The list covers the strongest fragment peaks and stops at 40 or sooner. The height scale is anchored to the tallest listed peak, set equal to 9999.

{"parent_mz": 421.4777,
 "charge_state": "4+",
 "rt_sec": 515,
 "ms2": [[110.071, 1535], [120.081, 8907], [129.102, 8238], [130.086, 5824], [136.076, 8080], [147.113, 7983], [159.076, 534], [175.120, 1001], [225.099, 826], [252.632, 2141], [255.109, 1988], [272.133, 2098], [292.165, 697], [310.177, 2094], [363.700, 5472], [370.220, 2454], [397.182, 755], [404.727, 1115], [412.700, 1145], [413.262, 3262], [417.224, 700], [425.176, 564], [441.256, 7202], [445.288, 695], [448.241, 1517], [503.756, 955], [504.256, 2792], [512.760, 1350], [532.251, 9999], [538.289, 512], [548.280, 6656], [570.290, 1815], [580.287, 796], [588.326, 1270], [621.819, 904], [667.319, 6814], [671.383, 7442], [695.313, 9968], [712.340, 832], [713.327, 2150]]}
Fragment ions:
175.120 y1
445.288 y4
671.383 y6
404.727 y7++
448.241 y8++
512.760 y9++
548.280 y10++
621.819 y11++
370.220 b3
441.256 b4
588.326 b5
503.756 y9-H2O++
120.081 b2-NH3++
413.262 a4
425.176 AESH internal
110.071 imm(H)
Assignment: RVNAFAESHPEAAKR
Confidence: good, 90%
Formula: C72H115N25O22
From protein: LL-diaminopimelate aminotransferase (Amuc_1185, B2URC5)
Location: 141-155
Order taken from the database: R1-N3, P10-E11, A12-K14

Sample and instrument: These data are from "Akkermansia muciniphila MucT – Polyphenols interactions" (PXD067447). organism=Akkermansia muciniphila ATCC BAA-835. Conditions of this sample: strain: MucT (ATCC BAA-835); material: cells; medium: basal medium; treatment: vehicle control; time: 12 h. Peptides were produced with trypsin as the protease. Mass spectrometer: Orbitrap Exploris 480. Fragmentation method: HCD.